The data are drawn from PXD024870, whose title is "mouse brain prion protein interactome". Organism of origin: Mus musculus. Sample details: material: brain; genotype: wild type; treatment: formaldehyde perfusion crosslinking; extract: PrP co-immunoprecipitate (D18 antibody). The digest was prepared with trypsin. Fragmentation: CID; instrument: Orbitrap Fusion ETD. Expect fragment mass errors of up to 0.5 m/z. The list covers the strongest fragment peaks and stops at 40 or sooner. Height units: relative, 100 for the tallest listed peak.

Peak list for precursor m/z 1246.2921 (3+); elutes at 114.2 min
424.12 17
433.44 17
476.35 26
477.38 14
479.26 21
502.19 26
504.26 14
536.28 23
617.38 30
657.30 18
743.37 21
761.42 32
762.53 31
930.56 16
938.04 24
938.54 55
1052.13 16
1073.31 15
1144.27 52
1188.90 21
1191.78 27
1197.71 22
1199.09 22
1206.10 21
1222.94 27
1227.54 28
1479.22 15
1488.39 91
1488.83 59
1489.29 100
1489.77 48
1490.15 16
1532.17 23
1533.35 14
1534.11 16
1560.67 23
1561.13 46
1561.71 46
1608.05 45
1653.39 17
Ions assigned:
  476.35 a(5)
  504.26 b(5)
  617.38 b(6)
  743.37 b(8)-H2O
  761.42 b(8)
  938.54 y(9)
  1206.10 y(25)^2
  1488.39 b(33)-H2O^2
  1488.83 y(32)^2
  1532.17 y(33)^2
  1561.13 y(34)^2
  1608.05 b(36)-H2O^2
ID: DVFAALGSPAPATGASGQ[Deamidated]ASELAPSTADSAVPPAPAKTEK [40%]
Measured neutral mass: 3735.854 Da